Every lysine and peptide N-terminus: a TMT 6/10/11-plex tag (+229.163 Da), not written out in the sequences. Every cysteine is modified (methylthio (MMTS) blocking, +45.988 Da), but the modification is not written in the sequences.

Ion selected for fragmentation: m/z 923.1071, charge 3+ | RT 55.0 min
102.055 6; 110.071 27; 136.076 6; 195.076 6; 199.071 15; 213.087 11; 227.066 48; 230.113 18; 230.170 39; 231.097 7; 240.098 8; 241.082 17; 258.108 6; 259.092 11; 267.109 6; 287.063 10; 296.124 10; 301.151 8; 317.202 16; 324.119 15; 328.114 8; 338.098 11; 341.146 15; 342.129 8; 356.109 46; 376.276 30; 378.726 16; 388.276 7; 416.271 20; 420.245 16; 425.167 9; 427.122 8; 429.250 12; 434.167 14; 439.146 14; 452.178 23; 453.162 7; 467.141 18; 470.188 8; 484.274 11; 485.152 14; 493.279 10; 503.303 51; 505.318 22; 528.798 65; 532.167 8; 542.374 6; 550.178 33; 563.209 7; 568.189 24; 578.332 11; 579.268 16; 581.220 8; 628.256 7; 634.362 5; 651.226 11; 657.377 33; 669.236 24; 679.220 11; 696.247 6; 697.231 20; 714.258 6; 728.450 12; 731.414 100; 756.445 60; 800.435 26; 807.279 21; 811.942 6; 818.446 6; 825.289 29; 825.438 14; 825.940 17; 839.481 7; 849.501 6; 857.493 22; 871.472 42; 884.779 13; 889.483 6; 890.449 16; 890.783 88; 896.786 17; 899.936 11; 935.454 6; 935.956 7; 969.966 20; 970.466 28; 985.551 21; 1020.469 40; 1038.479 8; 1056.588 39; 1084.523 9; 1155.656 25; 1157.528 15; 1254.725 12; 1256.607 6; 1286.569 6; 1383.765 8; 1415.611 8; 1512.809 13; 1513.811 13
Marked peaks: 731.414 (y_4), 756.445 (b_6), 503.303 (b_3), 871.472 (y_6-H3PO4), 1020.469 (y_7-H3PO4), 230.170 (cleaved tag), 1056.588 (b_9), 657.377 (b_5), 376.276 (y_1), 970.466 (b_17-H3PO4++ isotope), 110.071 (imm. H), 800.435 (y_5-H3PO4), 1155.656 (b_10), 505.318 (y_2), 857.493 (b_7), 985.551 (b_8), 969.966 (b_17-H3PO4++), 416.271 (b_2), 230.113 (int. TQ), 825.940 (b_14++ isotope), 241.082 (int. EE-H2O), 890.449 (precursor-H3PO4+++), 317.202 (b_1), 579.268 (y_8-H3PO4++), 1157.528 (y_8-H3PO4), 825.438 (b_14++), 1513.811 (b_13 isotope), 1512.809 (b_13), 728.450 (a_6), 1254.725 (b_11), 259.092 (int. EE), 899.936 (b_15++), 287.063 (int. HC), 301.151 (int. TQA), 1383.765 (b_12), 1415.611 (y_10-H3PO4), 839.481 (b_7-H2O), 935.956 (b_16++ isotope), 388.276 (a_2), 231.097 (int. EE-CO), 628.256 (y_8++), 1286.569 (y_9-H3PO4), 267.109 (int. EH), 935.454 (b_16++), 102.055 (imm. E), 634.362 (y_3)
Best candidate: SVSPGVTQAVVEEHCAS[Phospho]PEEK (confident, 99%)
PTMs: phosphorylation on S17 | Theoretical neutral mass: 2766.3011 Da | Precursor mass error: -0.6 ppm | Explained intensity: 53% | Bonds covered: 19 of 20 | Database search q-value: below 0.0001

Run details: Organism of origin: Mus musculus. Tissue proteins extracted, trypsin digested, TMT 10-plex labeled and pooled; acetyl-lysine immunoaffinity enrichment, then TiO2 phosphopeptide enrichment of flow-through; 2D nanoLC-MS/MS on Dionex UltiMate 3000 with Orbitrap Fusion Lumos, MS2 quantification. Recorded for this sample: strain: C57BL/6J; material: quadriceps muscle; extract: TiO2 phosphopeptide enrichment (acetyl-lysine flow-through); sex: male; mixed groups: young, aged, aged + Corylin, pooled reference. The protease used was trypsin. The instrument used was Orbitrap Fusion Lumos.